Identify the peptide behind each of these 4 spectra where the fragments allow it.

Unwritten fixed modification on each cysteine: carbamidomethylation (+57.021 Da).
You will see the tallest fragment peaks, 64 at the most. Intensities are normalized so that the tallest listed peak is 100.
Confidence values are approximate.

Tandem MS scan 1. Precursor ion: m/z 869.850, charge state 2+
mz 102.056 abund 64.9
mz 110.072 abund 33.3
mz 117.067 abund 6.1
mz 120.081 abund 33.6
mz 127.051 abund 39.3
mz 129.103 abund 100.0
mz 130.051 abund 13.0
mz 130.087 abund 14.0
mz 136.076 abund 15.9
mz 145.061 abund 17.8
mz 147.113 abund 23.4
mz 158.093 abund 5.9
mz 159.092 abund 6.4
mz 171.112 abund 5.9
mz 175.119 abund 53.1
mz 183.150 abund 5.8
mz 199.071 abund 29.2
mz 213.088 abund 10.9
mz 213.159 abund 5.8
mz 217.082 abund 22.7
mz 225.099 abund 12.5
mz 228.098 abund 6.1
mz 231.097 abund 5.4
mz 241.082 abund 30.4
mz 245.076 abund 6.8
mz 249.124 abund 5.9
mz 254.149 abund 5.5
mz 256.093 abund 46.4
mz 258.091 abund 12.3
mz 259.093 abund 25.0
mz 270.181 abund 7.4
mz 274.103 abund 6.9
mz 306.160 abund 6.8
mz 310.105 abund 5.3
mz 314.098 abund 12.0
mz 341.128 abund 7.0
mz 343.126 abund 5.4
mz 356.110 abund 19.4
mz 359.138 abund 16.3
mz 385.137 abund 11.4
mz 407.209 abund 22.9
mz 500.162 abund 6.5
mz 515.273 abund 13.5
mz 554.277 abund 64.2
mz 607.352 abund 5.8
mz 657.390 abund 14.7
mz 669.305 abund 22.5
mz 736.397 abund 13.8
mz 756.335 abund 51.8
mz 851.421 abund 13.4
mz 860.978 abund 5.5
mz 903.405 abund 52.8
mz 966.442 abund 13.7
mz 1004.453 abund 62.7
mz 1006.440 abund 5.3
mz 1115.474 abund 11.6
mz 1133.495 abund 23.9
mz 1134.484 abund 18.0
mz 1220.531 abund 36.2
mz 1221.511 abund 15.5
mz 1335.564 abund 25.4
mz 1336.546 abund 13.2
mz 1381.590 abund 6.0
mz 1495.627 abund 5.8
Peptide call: GSEEDSETFSDFTMR picked at isotope +1
Probability correct: 99%
Next best: none
Backbone bonds with an ion: 13 of 14
Ion assignments:
mz 102.056 abund 64.9 (imm E)
mz 110.072 abund 33.3 (?)
mz 117.067 abund 6.1 (a2+)
mz 120.081 abund 33.6 (imm F)
mz 127.051 abund 39.3 (b2-H2O+)
mz 129.103 abund 100.0 (?)
mz 130.051 abund 13.0 (?)
mz 130.087 abund 14.0 (?)
mz 136.076 abund 15.9 (?)
mz 145.061 abund 17.8 (b2+)
mz 147.113 abund 23.4 (?)
mz 158.093 abund 5.9 (y1-NH3+)
mz 159.092 abund 6.4 (?)
mz 171.112 abund 5.9 (?)
mz 175.119 abund 53.1 (y1+)
mz 183.150 abund 5.8 (?)
mz 199.071 abund 29.2 (int SE-H2O)
mz 213.088 abund 10.9 (int ET-H2O)
mz 213.159 abund 5.8 (?)
mz 217.082 abund 22.7 (int SE)
mz 225.099 abund 12.5 (?)
mz 228.098 abund 6.1 (?)
mz 231.097 abund 5.4 (int ET)
mz 241.082 abund 30.4 (int EE-H2O)
mz 245.076 abund 6.8 (int ED)
mz 249.124 abund 5.9 (int TF)
mz 254.149 abund 5.5 (?)
mz 256.093 abund 46.4 (b3-H2O+)
mz 258.091 abund 12.3 (?)
mz 259.093 abund 25.0 (int EE)
mz 270.181 abund 7.4 (?)
mz 274.103 abund 6.9 (b3+)
mz 306.160 abund 6.8 (y2+)
mz 310.105 abund 5.3 (?)
mz 314.098 abund 12.0 (?)
mz 341.128 abund 7.0 (?)
mz 343.126 abund 5.4 (?)
mz 356.110 abund 19.4 (?)
mz 359.138 abund 16.3 (?)
mz 385.137 abund 11.4 (b4-H2O+)
mz 407.209 abund 22.9 (y3+)
mz 500.162 abund 6.5 (b5-H2O+)
mz 515.273 abund 13.5 (?)
mz 554.277 abund 64.2 (y4+)
mz 607.352 abund 5.8 (?)
mz 657.390 abund 14.7 (?)
mz 669.305 abund 22.5 (y5+)
mz 736.397 abund 13.8 (?)
mz 756.335 abund 51.8 (y6+)
mz 851.421 abund 13.4 (?)
mz 860.978 abund 5.5 (?)
mz 903.405 abund 52.8 (y7+)
mz 966.442 abund 13.7 (?)
mz 1004.453 abund 62.7 (y8+)
mz 1006.440 abund 5.3 (?)
mz 1115.474 abund 11.6 (?)
mz 1133.495 abund 23.9 (y9+)
mz 1134.484 abund 18.0 (?)
mz 1220.531 abund 36.2 (y10+)
mz 1221.511 abund 15.5 (?)
mz 1335.564 abund 25.4 (y11+)
mz 1336.546 abund 13.2 (?)
mz 1381.590 abund 6.0 (?)
mz 1495.627 abund 5.8 (?)

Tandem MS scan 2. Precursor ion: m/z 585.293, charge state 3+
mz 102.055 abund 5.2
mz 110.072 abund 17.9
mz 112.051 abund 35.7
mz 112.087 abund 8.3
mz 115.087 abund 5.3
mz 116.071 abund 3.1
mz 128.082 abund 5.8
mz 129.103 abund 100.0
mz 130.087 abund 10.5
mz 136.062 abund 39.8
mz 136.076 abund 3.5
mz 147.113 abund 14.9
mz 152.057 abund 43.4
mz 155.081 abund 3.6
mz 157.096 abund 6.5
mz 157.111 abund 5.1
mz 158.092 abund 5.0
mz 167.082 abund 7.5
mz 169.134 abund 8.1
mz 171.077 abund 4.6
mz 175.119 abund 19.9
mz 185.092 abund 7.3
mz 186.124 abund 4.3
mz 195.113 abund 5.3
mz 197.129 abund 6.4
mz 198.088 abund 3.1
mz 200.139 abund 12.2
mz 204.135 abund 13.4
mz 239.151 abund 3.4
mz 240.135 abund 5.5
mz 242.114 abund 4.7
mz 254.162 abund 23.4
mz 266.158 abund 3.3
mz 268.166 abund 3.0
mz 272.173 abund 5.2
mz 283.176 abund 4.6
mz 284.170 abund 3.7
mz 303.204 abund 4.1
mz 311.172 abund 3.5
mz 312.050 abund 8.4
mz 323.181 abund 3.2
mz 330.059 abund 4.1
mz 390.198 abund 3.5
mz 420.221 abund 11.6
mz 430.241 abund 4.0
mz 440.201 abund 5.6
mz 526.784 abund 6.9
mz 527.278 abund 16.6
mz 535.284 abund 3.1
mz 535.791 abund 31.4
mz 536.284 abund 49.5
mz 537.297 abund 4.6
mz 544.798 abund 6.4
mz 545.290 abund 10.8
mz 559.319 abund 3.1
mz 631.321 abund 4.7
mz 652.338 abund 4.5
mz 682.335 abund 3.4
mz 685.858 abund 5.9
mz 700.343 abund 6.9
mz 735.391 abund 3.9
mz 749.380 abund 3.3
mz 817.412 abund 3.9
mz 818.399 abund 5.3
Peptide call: AKT[Phospho]IAEKENEANAVGK picked at isotope +1
Probability correct: 75%
Next best: something else (25%)
Ion assignments:
mz 102.055 abund 5.2 (imm E)
mz 110.072 abund 17.9 (?)
mz 112.051 abund 35.7 (?)
mz 112.087 abund 8.3 (?)
mz 115.087 abund 5.3 (?)
mz 116.071 abund 3.1 (?)
mz 128.082 abund 5.8 (?)
mz 129.103 abund 100.0 (y1-H2O+)
mz 130.087 abund 10.5 (y1-NH3+)
mz 136.062 abund 39.8 (?)
mz 136.076 abund 3.5 (?)
mz 147.113 abund 14.9 (y1+)
mz 152.057 abund 43.4 (?)
mz 155.081 abund 3.6 (?)
mz 157.096 abund 6.5 (?)
mz 157.111 abund 5.1 (?)
mz 158.092 abund 5.0 (?)
mz 167.082 abund 7.5 (?)
mz 169.134 abund 8.1 (?)
mz 171.077 abund 4.6 (?)
mz 175.119 abund 19.9 (?)
mz 185.092 abund 7.3 (?)
mz 186.124 abund 4.3 (y2-H2O+)
mz 195.113 abund 5.3 (?)
mz 197.129 abund 6.4 (?)
mz 198.088 abund 3.1 (?)
mz 200.139 abund 12.2 (b2+)
mz 204.135 abund 13.4 (y2+)
mz 239.151 abund 3.4 (?)
mz 240.135 abund 5.5 (?)
mz 242.114 abund 4.7 (?)
mz 254.162 abund 23.4 (?)
mz 266.158 abund 3.3 (?)
mz 268.166 abund 3.0 (?)
mz 272.173 abund 5.2 (?)
mz 283.176 abund 4.6 (b3-H3PO4+)
mz 284.170 abund 3.7 (?)
mz 303.204 abund 4.1 (y3+)
mz 311.172 abund 3.5 (?)
mz 312.050 abund 8.4 (?)
mz 323.181 abund 3.2 (?)
mz 330.059 abund 4.1 (?)
mz 390.198 abund 3.5 (?)
mz 420.221 abund 11.6 (?)
mz 430.241 abund 4.0 (?)
mz 440.201 abund 5.6 (?)
mz 526.784 abund 6.9 (?)
mz 527.278 abund 16.6 (?)
mz 535.284 abund 3.1 (?)
mz 535.791 abund 31.4 (?)
mz 536.284 abund 49.5 (?)
mz 537.297 abund 4.6 (?)
mz 544.798 abund 6.4 (?)
mz 545.290 abund 10.8 (?)
mz 559.319 abund 3.1 (y6+)
mz 631.321 abund 4.7 (?)
mz 652.338 abund 4.5 (?)
mz 682.335 abund 3.4 (?)
mz 685.858 abund 5.9 (?)
mz 700.343 abund 6.9 (?)
mz 735.391 abund 3.9 (?)
mz 749.380 abund 3.3 (?)
mz 817.412 abund 3.9 (?)
mz 818.399 abund 5.3 (?)

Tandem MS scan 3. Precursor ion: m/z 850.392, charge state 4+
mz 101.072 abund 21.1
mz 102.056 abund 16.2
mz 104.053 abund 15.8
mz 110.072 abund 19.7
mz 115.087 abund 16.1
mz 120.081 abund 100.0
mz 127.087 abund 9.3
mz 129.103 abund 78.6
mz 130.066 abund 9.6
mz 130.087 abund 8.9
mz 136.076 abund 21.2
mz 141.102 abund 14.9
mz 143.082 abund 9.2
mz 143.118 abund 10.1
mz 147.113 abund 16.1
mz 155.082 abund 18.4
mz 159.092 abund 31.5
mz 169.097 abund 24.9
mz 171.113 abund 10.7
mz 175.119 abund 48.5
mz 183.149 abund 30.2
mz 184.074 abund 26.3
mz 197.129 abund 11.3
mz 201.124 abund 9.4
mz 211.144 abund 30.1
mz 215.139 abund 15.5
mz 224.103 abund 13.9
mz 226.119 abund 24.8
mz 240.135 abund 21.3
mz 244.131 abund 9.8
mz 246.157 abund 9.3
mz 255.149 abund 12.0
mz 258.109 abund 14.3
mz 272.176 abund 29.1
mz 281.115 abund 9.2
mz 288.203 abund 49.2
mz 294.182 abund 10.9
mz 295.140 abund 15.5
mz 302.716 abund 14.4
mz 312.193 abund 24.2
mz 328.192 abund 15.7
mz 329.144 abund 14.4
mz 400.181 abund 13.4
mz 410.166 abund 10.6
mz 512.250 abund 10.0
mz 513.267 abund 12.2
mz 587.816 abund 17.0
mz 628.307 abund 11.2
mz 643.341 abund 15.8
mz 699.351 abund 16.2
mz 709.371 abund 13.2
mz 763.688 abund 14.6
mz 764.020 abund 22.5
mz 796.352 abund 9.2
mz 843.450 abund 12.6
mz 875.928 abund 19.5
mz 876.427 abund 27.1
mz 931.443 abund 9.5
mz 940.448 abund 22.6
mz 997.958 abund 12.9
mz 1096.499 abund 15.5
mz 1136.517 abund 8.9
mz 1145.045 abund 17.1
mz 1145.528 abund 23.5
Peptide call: WLDAAAAPLTPGS[Phospho]ADEGQEFDFERVPEEIR picked at isotope +2
Probability correct: 55%
Next best: WLDAAAAPLT[Phospho]PGSADEGQEFDFERVPEEIR picked at isotope +2 (35%)
Positional isomers that this scan does not fully resolve.
Ion assignments, assuming the first:
mz 101.072 abund 21.1 (imm Q)
mz 102.056 abund 16.2 (imm E)
mz 104.053 abund 15.8 (?)
mz 110.072 abund 19.7 (?)
mz 115.087 abund 16.1 (?)
mz 120.081 abund 100.0 (imm F)
mz 127.087 abund 9.3 (?)
mz 129.103 abund 78.6 (?)
mz 130.066 abund 9.6 (?)
mz 130.087 abund 8.9 (?)
mz 136.076 abund 21.2 (?)
mz 141.102 abund 14.9 (?)
mz 143.082 abund 9.2 (?)
mz 143.118 abund 10.1 (?)
mz 147.113 abund 16.1 (?)
mz 155.082 abund 18.4 (?)
mz 159.092 abund 31.5 (imm W)
mz 169.097 abund 24.9 (?)
mz 171.113 abund 10.7 (?)
mz 175.119 abund 48.5 (y1+)
mz 183.149 abund 30.2 (?)
mz 184.074 abund 26.3 (?)
mz 197.129 abund 11.3 (?)
mz 201.124 abund 9.4 (?)
mz 211.144 abund 30.1 (?)
mz 215.139 abund 15.5 (?)
mz 224.103 abund 13.9 (?)
mz 226.119 abund 24.8 (?)
mz 240.135 abund 21.3 (int AAP)
mz 244.131 abund 9.8 (?)
mz 246.157 abund 9.3 (?)
mz 255.149 abund 12.0 (?)
mz 258.109 abund 14.3 (int DAA)
mz 272.176 abund 29.1 (a2+)
mz 281.115 abund 9.2 (?)
mz 288.203 abund 49.2 (y2+)
mz 294.182 abund 10.9 (int PLT-H2O)
mz 295.140 abund 15.5 (?)
mz 302.716 abund 14.4 (?)
mz 312.193 abund 24.2 (int PLT)
mz 328.192 abund 15.7 (?)
mz 329.144 abund 14.4 (int DAAA)
mz 400.181 abund 13.4 (?)
mz 410.166 abund 10.6 (?)
mz 512.250 abund 10.0 (?)
mz 513.267 abund 12.2 (?)
mz 587.816 abund 17.0 (y9++)
mz 628.307 abund 11.2 (b6+)
mz 643.341 abund 15.8 (y5+)
mz 699.351 abund 16.2 (b7+)
mz 709.371 abund 13.2 (?)
mz 763.688 abund 14.6 (?)
mz 764.020 abund 22.5 (?)
mz 796.352 abund 9.2 (y20+++)
mz 843.450 abund 12.6 (?)
mz 875.928 abund 19.5 (y14++)
mz 876.427 abund 27.1 (y14++ iso1)
mz 931.443 abund 9.5 (y15-H2O++)
mz 940.448 abund 22.6 (y15++)
mz 997.958 abund 12.9 (y16++)
mz 1096.499 abund 15.5 (y19-H3PO4++)
mz 1136.517 abund 8.9 (?)
mz 1145.045 abund 17.1 (?)
mz 1145.528 abund 23.5 (?)

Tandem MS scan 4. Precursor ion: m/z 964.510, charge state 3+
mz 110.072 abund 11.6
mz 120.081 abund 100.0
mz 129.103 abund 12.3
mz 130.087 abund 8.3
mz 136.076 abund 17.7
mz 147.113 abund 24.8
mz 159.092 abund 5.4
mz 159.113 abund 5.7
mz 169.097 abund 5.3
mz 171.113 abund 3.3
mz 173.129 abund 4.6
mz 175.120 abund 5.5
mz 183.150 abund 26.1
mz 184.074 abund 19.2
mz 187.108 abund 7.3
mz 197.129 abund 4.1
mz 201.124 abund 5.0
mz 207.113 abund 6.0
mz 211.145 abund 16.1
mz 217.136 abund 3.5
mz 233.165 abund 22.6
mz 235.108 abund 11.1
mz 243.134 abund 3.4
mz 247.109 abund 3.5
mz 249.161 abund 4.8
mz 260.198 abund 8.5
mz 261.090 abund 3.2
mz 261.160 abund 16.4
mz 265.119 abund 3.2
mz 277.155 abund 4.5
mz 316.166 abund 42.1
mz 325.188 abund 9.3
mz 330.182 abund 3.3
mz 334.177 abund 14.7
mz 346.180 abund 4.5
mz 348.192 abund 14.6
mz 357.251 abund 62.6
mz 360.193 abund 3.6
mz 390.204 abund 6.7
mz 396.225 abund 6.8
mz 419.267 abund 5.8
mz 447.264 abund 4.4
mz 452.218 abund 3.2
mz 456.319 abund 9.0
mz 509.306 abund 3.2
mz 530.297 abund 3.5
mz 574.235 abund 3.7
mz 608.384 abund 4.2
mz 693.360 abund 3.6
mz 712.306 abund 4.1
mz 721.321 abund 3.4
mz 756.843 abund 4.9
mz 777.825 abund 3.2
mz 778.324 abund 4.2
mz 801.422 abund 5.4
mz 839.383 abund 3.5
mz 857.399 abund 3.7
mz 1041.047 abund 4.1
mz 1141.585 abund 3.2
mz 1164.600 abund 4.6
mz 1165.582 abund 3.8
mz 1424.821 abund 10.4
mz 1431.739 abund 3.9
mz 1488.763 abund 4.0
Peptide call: VSFLYTVATMESHPESFPINALVPIK picked at isotope +1
Probability correct: 90%
Next best: none
Backbone bonds with an ion: 9 of 25
Ion assignments:
mz 110.072 abund 11.6 (imm H)
mz 120.081 abund 100.0 (imm F)
mz 129.103 abund 12.3 (y1-H2O+)
mz 130.087 abund 8.3 (y1-NH3+)
mz 136.076 abund 17.7 (imm Y)
mz 147.113 abund 24.8 (y1+)
mz 159.092 abund 5.4 (?)
mz 159.113 abund 5.7 (a2+)
mz 169.097 abund 5.3 (b2-H2O+)
mz 171.113 abund 3.3 (int VA)
mz 173.129 abund 4.6 (int TV-CO)
mz 175.120 abund 5.5 (?)
mz 183.150 abund 26.1 (int PI-CO)
mz 184.074 abund 19.2 (?)
mz 187.108 abund 7.3 (b2+)
mz 197.129 abund 4.1 (int VP)
mz 201.124 abund 5.0 (int TV)
mz 207.113 abund 6.0 (int SF-CO)
mz 211.145 abund 16.1 (int PI)
mz 217.136 abund 3.5 (?)
mz 233.165 abund 22.6 (int FL-CO)
mz 235.108 abund 11.1 (int SF)
mz 243.134 abund 3.4 (?)
mz 247.109 abund 3.5 (int YT-H2O)
mz 249.161 abund 4.8 (int LY-CO)
mz 260.198 abund 8.5 (y2+)
mz 261.090 abund 3.2 (int ME)
mz 261.160 abund 16.4 (int FL)
mz 265.119 abund 3.2 (int YT)
mz 277.155 abund 4.5 (int LY)
mz 316.166 abund 42.1 (b3-H2O+)
mz 325.188 abund 9.3 (int PIN)
mz 330.182 abund 3.3 (int SFL-H2O)
mz 334.177 abund 14.7 (b3+)
mz 346.180 abund 4.5 (?)
mz 348.192 abund 14.6 (int SFL)
mz 357.251 abund 62.6 (y3+)
mz 360.193 abund 3.6 (?)
mz 390.204 abund 6.7 (?)
mz 396.225 abund 6.8 (int PINA)
mz 419.267 abund 5.8 (a4+)
mz 447.264 abund 4.4 (b4+)
mz 452.218 abund 3.2 (?)
mz 456.319 abund 9.0 (y4+)
mz 509.306 abund 3.2 (?)
mz 530.297 abund 3.5 (?)
mz 574.235 abund 3.7 (?)
mz 608.384 abund 4.2 (?)
mz 693.360 abund 3.6 (b6-H2O+)
mz 712.306 abund 4.1 (?)
mz 721.321 abund 3.4 (?)
mz 756.843 abund 4.9 (?)
mz 777.825 abund 3.2 (?)
mz 778.324 abund 4.2 (?)
mz 801.422 abund 5.4 (?)
mz 839.383 abund 3.5 (?)
mz 857.399 abund 3.7 (?)
mz 1041.047 abund 4.1 (y19++)
mz 1141.585 abund 3.2 (?)
mz 1164.600 abund 4.6 (?)
mz 1165.582 abund 3.8 (?)
mz 1424.821 abund 10.4 (y13+)
mz 1431.739 abund 3.9 (?)
mz 1488.763 abund 4.0 (?)

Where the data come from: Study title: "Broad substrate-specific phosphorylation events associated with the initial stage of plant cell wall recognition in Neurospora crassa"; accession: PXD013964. Taxonomy: Neurospora crassa. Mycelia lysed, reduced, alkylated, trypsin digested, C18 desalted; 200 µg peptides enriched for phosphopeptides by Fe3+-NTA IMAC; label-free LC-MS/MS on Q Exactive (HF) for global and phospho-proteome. The peptides result from digestion with trypsin.